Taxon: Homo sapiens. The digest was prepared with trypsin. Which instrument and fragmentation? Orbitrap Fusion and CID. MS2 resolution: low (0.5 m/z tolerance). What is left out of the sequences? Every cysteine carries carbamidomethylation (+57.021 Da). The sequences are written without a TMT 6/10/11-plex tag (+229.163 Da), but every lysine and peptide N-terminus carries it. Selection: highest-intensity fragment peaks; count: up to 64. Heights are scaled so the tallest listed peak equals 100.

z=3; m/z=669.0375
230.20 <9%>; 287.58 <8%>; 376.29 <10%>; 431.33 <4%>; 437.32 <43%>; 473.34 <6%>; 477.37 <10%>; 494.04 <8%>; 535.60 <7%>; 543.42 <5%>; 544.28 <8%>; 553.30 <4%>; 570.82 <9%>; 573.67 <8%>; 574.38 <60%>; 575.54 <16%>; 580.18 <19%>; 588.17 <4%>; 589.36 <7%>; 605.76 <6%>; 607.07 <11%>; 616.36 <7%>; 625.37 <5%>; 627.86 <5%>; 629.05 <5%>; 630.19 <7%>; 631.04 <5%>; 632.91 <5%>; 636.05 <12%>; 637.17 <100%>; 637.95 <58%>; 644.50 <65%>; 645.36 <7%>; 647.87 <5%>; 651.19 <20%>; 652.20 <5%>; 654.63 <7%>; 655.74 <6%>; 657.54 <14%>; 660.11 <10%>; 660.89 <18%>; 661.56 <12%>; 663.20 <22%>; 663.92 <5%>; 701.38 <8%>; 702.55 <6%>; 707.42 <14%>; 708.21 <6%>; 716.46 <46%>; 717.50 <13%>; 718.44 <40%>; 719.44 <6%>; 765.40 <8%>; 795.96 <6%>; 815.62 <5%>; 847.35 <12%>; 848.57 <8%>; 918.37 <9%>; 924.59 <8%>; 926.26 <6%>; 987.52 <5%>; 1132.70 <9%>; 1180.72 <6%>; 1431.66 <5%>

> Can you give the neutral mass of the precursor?
Computed: 2004.091 Da. Method: (m/z − 1.00728) × 3.

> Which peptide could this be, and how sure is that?
RSPSTDITAEGSPTK (99%)

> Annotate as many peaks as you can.
376.29 = y1, 437.32 = b6++, 473.34 = b2, 477.37 = y2, 494.04 = b7++, 544.28 = b8++, 553.30 = b3-NH3, 570.82 = b9-H2O++, 574.38 = y3, 575.54 = y3 isotope, 580.18 = b9++, 644.50 = b10++, 657.54 = b4, 661.56 = y4, 663.20 = prec-H2O+++, 663.92 = b11-H2O++, 701.38 = y5-NH3, 707.42 = b12-H2O++, 716.46 = b12++, 718.44 = y5, 719.44 = y5 isotope, 815.62 = b14++, 847.35 = y6, 918.37 = y7, 1132.70 = y9, 1431.66 = b12

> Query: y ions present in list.
y1, y2, y3, y4, y5, y6, y7 and y9.